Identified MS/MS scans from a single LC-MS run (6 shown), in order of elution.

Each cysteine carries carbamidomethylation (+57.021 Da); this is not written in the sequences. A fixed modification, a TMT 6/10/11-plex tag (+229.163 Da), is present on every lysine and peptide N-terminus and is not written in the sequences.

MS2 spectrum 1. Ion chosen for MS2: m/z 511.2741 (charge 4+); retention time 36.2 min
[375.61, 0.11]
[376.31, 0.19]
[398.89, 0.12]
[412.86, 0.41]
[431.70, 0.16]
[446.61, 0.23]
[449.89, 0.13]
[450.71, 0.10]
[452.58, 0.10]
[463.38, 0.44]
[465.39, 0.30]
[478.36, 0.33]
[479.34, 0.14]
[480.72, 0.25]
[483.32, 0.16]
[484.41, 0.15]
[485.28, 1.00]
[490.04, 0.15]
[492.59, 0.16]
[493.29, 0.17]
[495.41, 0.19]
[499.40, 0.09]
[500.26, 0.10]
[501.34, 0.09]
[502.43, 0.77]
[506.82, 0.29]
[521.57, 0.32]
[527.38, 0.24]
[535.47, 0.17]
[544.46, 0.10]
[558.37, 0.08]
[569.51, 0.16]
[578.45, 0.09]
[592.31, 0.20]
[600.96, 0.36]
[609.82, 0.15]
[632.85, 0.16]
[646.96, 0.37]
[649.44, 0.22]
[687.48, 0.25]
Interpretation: SLQEHMSIHTGESK (prob. 0.99)
Chemical formula: C81[13C]8H146N22[15N]2O28S | Calculated mass: 2041.0668 Da | Bond coverage: 10 of 13 | Precursor neutral mass: 2041.067 Da
Fragment ions: 376.31 = y1+, 412.86 = b5++, 463.38 = y2+, 478.36 = b6++, 544.46 = y8++, 558.37 = b3+, 578.45 = b8++, 592.31 = y3+, 646.96 = b9++, 649.44 = y4+, 687.48 = b4+

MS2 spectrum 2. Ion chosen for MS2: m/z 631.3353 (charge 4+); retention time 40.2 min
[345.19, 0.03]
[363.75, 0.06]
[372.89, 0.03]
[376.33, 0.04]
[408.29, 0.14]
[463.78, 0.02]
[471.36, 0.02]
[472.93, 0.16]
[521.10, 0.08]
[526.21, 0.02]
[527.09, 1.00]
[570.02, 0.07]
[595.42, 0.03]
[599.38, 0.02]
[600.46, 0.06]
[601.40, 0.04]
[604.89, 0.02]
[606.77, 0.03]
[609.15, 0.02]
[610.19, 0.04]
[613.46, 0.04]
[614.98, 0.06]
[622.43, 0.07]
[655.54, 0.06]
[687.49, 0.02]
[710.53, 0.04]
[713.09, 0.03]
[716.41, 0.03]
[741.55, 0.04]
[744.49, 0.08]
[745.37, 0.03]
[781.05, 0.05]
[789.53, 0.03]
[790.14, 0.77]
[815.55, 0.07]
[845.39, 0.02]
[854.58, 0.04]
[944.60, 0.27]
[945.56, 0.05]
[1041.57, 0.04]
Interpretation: AGLESGAEPGDGDSDTTKK (prob. 0.99)
Chemical formula: C97[13C]12H179N24[15N]3O40 | Calculated mass: 2521.3116 Da | Bond coverage: 10 of 18 | Precursor neutral mass: 2521.312 Da
Fragment ions: 376.33 = y1+, 408.29 = b7++, 471.36 = b3+, 472.93 = b8++, 527.09 = y11+++, 600.46 = b4+, 655.54 = y8++, 687.49 = b5+, 713.09 = y9++, 744.49 = b6+, 745.37 = b6+ M+1, 790.14 = y11++, 815.55 = b7+, 854.58 = y12++, 944.60 = b8+, 945.56 = b8+ M+1, 1041.57 = b9+

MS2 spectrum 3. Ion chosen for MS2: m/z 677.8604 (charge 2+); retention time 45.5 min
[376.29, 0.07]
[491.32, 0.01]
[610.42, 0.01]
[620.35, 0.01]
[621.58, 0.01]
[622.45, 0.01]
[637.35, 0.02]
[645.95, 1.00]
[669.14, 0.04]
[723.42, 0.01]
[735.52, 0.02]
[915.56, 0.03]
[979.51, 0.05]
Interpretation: M[Oxidation]NEIMDK (prob. 0.90)
Chemical formula: C51[13C]8H101N11[15N]2O18S2 | Calculated mass: 1353.7038 Da | Bond coverage: 3 of 6 | Precursor neutral mass: 1353.706 Da
Fragment ions: 376.29 = y1+, 620.35 = b3+, 622.45 = y3+, 669.14 = prec-H2O++, 979.51 = b6+

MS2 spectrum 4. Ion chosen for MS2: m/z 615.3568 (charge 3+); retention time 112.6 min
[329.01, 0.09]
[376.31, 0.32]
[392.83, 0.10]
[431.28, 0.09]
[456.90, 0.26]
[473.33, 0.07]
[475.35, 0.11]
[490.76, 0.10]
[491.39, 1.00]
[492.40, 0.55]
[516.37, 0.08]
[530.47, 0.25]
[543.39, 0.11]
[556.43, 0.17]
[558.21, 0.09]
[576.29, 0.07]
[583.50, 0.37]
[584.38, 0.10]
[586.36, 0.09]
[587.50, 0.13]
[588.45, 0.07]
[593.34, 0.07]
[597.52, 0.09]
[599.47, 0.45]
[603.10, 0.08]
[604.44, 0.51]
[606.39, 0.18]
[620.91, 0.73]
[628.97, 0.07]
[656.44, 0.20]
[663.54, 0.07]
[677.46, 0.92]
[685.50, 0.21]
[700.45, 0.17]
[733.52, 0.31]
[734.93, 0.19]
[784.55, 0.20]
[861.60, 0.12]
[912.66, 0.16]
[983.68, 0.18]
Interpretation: LEALQQAQEIDK (prob. 0.99)
Chemical formula: C75[13C]8H140N18[15N]2O26 | Calculated mass: 1843.0457 Da | Bond coverage: 9 of 11 | Precursor neutral mass: 1843.049 Da
Fragment ions: 376.31 = y1+, 392.83 = b5++, 431.28 = y5++, 456.90 = b6++, 473.33 = y2-H2O+, 491.39 = y2+, 543.39 = b3+, 556.43 = b8++, 587.50 = y3-NH3+, 604.44 = y3+, 620.91 = b9++, 656.44 = b4+, 677.46 = b10++, 733.52 = y4+, 734.93 = b11++, 784.55 = b5+, 861.60 = y5+, 912.66 = b6+, 983.68 = b7+

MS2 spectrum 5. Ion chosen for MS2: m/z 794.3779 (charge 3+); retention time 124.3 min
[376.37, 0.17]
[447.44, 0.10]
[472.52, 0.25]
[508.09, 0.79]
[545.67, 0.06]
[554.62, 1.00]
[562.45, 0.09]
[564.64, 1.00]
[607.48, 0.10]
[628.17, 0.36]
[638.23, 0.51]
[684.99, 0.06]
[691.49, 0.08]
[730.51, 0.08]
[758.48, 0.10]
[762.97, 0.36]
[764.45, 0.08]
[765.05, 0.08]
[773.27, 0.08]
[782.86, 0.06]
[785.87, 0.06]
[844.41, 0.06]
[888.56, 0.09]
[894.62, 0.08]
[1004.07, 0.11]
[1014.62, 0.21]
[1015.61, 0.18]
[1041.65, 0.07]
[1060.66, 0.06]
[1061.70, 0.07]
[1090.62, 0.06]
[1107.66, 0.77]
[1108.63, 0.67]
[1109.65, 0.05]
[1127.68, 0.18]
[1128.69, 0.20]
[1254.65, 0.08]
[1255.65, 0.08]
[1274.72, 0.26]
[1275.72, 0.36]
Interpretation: GCSM[Oxidation]YVALFPCNECAK (prob. 0.90)
Chemical formula: C96[13C]8H163N23[15N]2O30S4 | Calculated mass: 2380.1090 Da | Bond coverage: 8 of 15 | Precursor neutral mass: 2380.112 Da
Fragment ions: 376.37 = y1+, 447.44 = y2+, 472.52 = b6++, 508.09 = b7++, 554.62 = y7++, 564.64 = b8++, 607.48 = y3+, 628.17 = y8++, 638.23 = b9++, 844.41 = b5+, 1014.62 = b7+, 1090.62 = y7-NH3+, 1107.66 = y7+, 1108.63 = y7+ M+1, 1127.68 = b8+, 1254.65 = y8+, 1274.72 = b9+

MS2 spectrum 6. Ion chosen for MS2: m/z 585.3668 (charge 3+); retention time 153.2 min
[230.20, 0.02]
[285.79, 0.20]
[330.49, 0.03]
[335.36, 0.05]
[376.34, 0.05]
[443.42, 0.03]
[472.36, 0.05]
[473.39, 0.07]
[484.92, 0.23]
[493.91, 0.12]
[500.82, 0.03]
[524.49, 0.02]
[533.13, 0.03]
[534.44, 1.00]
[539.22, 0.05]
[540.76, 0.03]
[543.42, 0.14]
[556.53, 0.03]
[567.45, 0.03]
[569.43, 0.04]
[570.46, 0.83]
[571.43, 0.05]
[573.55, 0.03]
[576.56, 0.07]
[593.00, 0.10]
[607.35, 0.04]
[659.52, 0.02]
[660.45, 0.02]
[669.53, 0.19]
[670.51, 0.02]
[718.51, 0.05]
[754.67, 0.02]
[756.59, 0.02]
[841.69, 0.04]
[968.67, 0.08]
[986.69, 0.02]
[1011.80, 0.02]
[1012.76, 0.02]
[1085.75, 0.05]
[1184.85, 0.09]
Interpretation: NLVSIETVVPPK (prob. 0.99)
Chemical formula: C75[13C]8H142N16[15N]2O22 | Calculated mass: 1753.0755 Da | Bond coverage: 7 of 11 | Precursor neutral mass: 1753.079 Da
Fragment ions: 285.79 = y3++, 335.36 = y4++, 376.34 = y1+, 443.42 = b6++, 473.39 = y2+, 484.92 = b7-H2O++, 493.91 = b7++, 534.44 = b8-H2O++, 543.42 = b8++, 570.46 = y3+, 571.43 = y3+ M+1, 593.00 = b9++, 669.53 = y4+, 670.51 = y4+ M+1, 756.59 = b5+, 968.67 = b7-H2O+, 986.69 = b7+, 1085.75 = b8+, 1184.85 = b9+

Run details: Origin (species): Homo sapiens. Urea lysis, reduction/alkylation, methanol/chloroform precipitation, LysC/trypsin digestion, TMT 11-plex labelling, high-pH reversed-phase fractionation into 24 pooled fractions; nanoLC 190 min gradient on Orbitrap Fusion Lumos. Recorded for this sample: run type: fraction series; strain: Jurkat; material: cells; health: T-cell acute lymphoblastic leukemia cell line; time: 4 hours; tmt channels: vehicle (DMSO) x3, ALV1 1 µM, ALV2 1 µM; fraction: 18. For digestion, trypsin was used. The fragmentation method was CID, and the measurements were made on Orbitrap Fusion Lumos. MS2 resolution: low (0.5 m/z tolerance).